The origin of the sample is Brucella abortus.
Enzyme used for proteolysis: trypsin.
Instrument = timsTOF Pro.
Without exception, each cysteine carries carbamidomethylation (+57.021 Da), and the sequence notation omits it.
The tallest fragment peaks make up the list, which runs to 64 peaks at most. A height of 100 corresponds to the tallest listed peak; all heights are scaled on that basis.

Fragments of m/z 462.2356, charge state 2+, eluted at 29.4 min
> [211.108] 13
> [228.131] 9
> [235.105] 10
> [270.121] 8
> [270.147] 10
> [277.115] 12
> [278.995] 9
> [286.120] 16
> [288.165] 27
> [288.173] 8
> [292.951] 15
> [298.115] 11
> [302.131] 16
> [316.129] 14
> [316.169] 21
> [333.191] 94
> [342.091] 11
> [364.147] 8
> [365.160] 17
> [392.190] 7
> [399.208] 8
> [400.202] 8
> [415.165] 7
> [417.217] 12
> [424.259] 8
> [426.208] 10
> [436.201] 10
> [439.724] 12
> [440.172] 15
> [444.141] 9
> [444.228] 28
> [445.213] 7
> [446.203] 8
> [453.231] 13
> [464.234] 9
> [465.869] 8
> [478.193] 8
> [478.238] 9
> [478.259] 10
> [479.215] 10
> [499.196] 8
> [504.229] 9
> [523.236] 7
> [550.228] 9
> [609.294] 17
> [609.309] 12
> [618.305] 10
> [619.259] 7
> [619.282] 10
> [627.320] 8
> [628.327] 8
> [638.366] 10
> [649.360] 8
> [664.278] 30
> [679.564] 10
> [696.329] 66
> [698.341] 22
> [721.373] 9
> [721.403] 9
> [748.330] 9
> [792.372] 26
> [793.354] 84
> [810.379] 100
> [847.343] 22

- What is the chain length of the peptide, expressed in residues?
  Residues: 7.

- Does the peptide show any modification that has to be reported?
  No modifications to list.

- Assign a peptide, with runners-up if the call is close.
  LNSFEWK
Reliability: 0.95
Other contenders: none in contention

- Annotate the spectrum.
  b2-NH3 at 211.108, b2 at 228.131, internal-SF at 235.105, internal-EW at 316.129, y2-NH3 at 316.169, y2 at 333.191, internal-SFE at 364.147, b4-H2O at 444.228, b4-NH3 at 445.213, p-H2O^2 at 453.231, internal-NSFE at 478.193, internal-SFEW at 550.228, y4 at 609.309, y5 at 696.329, y6-H2O at 792.372, y6-NH3 at 793.354, y6 at 810.379

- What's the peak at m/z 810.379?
  The peak at m/z 810.379 is y6: the last 6 residues (NSFEWK), charge 1+.

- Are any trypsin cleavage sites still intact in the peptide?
  No site was missed.

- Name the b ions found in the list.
  b2.